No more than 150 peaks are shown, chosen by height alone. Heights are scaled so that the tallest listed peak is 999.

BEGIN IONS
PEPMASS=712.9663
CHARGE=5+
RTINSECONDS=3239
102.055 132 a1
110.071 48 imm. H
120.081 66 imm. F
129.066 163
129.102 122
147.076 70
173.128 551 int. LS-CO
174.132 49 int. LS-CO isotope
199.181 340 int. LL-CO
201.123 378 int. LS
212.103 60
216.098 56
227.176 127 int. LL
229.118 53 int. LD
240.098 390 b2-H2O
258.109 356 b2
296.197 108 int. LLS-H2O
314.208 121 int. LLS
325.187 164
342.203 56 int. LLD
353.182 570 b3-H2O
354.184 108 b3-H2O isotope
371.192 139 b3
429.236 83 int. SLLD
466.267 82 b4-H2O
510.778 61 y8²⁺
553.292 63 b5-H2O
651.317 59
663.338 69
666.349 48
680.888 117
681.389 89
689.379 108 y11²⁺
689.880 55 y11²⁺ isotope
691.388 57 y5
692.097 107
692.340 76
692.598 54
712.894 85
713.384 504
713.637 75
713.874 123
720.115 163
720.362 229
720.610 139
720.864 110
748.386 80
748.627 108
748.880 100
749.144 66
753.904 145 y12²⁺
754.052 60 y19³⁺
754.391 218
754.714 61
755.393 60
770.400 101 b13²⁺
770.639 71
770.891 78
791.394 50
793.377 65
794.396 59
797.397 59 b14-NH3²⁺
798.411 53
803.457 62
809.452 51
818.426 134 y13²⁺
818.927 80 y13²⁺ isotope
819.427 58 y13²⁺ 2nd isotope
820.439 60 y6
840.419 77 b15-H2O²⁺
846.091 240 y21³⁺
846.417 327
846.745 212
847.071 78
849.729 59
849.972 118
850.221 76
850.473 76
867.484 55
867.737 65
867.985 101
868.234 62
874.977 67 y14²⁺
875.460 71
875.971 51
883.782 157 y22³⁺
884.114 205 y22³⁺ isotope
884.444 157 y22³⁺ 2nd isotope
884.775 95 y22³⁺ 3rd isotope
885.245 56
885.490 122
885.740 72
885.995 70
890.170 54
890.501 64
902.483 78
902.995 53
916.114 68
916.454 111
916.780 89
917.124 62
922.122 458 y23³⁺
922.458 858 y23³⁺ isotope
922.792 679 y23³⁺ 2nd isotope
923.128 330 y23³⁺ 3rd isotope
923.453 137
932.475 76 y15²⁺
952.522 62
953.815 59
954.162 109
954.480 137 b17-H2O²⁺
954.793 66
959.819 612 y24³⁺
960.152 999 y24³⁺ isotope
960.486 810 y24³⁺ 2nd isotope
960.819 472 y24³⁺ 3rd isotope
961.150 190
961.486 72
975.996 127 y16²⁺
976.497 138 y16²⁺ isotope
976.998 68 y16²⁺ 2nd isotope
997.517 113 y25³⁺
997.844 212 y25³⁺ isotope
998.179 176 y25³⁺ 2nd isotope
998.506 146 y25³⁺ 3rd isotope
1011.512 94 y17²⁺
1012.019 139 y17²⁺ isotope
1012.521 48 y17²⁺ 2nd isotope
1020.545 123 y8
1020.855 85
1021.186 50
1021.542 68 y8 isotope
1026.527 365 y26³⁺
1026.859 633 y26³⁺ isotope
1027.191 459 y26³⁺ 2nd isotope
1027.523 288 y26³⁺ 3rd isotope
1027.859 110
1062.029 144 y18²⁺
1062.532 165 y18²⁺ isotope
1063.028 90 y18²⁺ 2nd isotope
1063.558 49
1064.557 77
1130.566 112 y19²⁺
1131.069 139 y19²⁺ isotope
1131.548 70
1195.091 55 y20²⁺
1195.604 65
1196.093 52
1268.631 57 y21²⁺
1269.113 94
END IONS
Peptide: EQLLSLLDIFEHTASDLEETQKSIEKEKMR
Confidence: high
Other possibilities: none
PTMs: none | Chemical formula: C154H254N40O54S | Theoretical neutral mass: 3559.8080 Da | Bond coverage: 21 of 29 | From protein: Uncharacterized protein (Amuc_1485, B2UL34) | Position in protein: 140-169 | Taxon: Akkermansia muciniphila | Stretches of unproven order: E1-Q2, T20-K22, S23-I24, K26-R30

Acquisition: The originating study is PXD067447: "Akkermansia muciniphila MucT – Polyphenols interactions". Origin (species): Akkermansia muciniphila ATCC BAA-835. Recorded for this sample: strain: MucT (ATCC BAA-835); material: cells; medium: basal medium; treatment: vehicle control; time: 21 h. Proteins were proteolysed with trypsin. Data were collected with HCD fragmentation on Orbitrap Exploris 480.